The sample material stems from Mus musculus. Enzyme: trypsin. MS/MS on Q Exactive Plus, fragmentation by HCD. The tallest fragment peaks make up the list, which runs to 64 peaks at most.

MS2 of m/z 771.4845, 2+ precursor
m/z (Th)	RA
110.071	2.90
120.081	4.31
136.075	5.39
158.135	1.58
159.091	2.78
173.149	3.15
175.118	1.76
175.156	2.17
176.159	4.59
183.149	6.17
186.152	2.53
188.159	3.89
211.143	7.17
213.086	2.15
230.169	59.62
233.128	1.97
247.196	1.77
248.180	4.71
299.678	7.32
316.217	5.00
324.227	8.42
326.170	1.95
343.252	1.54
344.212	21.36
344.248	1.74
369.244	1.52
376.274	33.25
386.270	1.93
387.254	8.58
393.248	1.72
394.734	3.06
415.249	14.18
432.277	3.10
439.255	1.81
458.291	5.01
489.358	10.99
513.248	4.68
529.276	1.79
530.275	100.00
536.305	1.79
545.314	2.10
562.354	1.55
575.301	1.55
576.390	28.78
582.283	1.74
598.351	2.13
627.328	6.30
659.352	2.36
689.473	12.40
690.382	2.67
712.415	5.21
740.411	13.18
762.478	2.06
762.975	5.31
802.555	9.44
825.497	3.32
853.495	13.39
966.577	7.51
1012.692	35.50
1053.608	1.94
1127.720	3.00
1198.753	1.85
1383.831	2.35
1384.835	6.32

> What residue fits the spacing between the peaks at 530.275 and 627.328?
A difference of 97.053 is observed; it matches proline (P), residue mass 97.053.

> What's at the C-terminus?
Lysine, i.e. K.

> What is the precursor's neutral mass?
Computed: 1540.954 Da. Method: (m/z − 1.00728) × 2.

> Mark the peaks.
y1 376.274, y2 489.358, y3 576.390, y4 689.473, y5 802.555, y7 1012.692, y8 1127.720, y9 1198.753, b1 344.212, b2 415.249, b3 530.275, b4 627.328, b5 740.411, b6 853.495, b7 966.577, b8 1053.608, b3-NH3 513.248, a1 316.217, a2 387.254, a5 712.415, a6 825.497, precursor-H2O^2 762.478, precursor-NH3^2 762.975, internal-PI-CO 183.149, internal-PI 211.143, internal-DP 213.086, internal-PIL 324.227, internal-DPI 326.170, internal-DPIL 439.255, cleaved tag 230.169

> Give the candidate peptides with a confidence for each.
[TMT6plex]-NADPILISLK[TMT6plex]
Confidence: 99%

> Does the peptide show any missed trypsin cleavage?
None present.

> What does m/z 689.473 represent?
m/z 689.473, ion y4, the last 4 residues (ISLK), charge 1+.

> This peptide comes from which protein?
Coronin-1C (Coro1c, Q9WUM4), residues 382 to 391.